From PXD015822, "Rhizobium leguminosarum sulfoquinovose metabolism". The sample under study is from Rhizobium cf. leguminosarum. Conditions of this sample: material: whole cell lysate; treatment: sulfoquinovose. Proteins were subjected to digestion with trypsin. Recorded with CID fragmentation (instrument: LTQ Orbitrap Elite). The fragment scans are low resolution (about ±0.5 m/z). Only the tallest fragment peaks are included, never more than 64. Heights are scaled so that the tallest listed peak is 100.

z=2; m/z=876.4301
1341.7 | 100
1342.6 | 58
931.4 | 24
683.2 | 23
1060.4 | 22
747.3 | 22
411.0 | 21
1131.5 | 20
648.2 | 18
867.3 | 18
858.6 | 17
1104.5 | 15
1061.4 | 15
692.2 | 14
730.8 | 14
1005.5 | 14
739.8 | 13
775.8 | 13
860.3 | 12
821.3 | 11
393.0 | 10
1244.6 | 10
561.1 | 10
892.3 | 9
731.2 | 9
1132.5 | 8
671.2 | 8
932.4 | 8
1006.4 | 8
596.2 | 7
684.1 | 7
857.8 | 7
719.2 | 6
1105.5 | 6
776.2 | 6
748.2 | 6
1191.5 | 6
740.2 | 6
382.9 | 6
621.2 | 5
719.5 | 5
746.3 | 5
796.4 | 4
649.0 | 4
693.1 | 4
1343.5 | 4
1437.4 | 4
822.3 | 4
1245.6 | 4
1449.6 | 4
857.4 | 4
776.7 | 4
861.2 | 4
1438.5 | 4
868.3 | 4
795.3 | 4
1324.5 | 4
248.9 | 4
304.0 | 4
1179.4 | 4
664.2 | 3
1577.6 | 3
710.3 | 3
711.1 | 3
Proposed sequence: GSEHPLAEAIVSGAEER
Confidence: 0.99
Explained intensity: 78%; Residues the ladder does not order: G1-E3, G13-E15
Peaks accounted for: y13 at 1341.7, y13 13C at 1342.6, y9 at 931.4, y10 at 1060.4, y7 at 747.3, b4 at 411.0, y11 at 1131.5, y6 at 648.2, prec-H2O++ at 867.3, b11 at 1104.5, y10 13C at 1061.4, b7 at 692.2, y14-H2O++ at 730.8, b10 at 1005.5, y14++ at 739.8, y8 at 860.3, b8 at 821.3, b4-H2O at 393.0, y12 at 1244.6, y5 at 561.1, b9 at 892.3, y11 13C at 1132.5, y13++ at 671.2, y9 13C at 932.4, b10 13C at 1006.4, b12++ at 596.2, b11 13C at 1105.5, y7 13C at 748.2, b12 at 1191.5, b6 at 621.2, y6 13C at 649.0, b7 13C at 693.1, b8 13C at 822.3, y12 13C at 1245.6, y8 13C at 861.2, y15-H2O++ at 795.3, y13-NH3 at 1324.5, y2 at 304.0, a7 at 664.2, b16 at 1577.6